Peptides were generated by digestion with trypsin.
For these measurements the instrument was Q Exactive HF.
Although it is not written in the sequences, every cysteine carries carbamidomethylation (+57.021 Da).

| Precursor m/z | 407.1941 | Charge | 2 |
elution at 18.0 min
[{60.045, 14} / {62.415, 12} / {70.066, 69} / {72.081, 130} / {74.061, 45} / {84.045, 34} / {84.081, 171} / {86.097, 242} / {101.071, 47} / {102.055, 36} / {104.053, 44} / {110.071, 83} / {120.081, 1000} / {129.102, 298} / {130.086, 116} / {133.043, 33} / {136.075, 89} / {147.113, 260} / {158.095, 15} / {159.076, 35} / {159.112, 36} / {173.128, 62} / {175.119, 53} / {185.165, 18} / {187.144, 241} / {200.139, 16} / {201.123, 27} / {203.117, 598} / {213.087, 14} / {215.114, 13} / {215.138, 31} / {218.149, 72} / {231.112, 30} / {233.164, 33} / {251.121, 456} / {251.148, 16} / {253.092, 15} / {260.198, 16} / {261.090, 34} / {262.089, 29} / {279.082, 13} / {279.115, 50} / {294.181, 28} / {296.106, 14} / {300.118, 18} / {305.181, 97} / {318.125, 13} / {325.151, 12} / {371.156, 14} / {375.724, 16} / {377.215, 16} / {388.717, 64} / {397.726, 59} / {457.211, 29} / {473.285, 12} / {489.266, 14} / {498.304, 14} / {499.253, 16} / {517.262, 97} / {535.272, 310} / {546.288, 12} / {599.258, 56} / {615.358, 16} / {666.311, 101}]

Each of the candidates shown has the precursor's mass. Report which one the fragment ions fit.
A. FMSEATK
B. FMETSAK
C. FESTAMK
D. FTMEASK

FMETSAK, option B. Count of matched b and y ions: 4 for A, 6 for B, 2 for C and 3 for D.

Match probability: 0.99
Matched peaks: 147.113 -> y1; 218.149 -> y2; 305.181 -> y3; 535.272 -> y5; 666.311 -> y6; 279.115 -> b2; 129.102 -> y1-H2O; 130.086 -> y1-NH3; 200.139 -> y2-H2O; 201.123 -> y2-NH3; 517.262 -> y5-H2O; 251.121 -> a2; 159.076 -> internal-SA; 261.090 -> internal-ME; 60.045 -> imm. S; 74.061 -> imm. T; 84.045 -> imm. E-H2O; 84.081 -> imm. K-NH3; 102.055 -> imm. E; 104.053 -> imm. M; 120.081 -> imm. F